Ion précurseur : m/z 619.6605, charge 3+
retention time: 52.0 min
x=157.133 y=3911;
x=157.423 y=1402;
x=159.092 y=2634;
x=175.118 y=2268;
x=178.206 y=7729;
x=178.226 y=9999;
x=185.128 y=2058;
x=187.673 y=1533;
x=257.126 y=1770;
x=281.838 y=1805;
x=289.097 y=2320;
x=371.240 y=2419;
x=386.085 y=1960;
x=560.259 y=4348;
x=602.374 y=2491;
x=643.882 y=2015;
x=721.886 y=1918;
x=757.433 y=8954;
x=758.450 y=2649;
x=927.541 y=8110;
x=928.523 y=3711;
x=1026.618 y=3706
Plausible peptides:
- ALTEC(+57.02)QGAVGLGSK(+114.04)PVR, 90%
Mods: carbamidomethylation on C5 and a diglycine remnant of ubiquitin on K14; Mass error: +1.2 ppm; Bonds covered: 7 of 16; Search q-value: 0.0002; Species: Homo sapiens
Fragment annotation: y1 at 175.118 | y3 at 371.240 | y6 at 757.433 | y8 at 927.541 | y9 at 1026.618 | y13 2+ at 721.886 | b2 at 185.128 | a2 at 157.133 | int(QGA) at 257.126 | int(C(+57.02)Q) at 289.097

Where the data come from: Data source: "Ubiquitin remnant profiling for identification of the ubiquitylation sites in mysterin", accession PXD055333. The analysed material came from Homo sapiens. Recorded for this sample: strain: HEK293T; material: cells; genotype: mysterin RING finger mutant (H4014N) overexpression; extract: K-ε-GG ubiquitin remnant peptide enrichment. Peptides were produced with trypsin as the protease. Instrument: Orbitrap Fusion Lumos; fragmentation: HCD.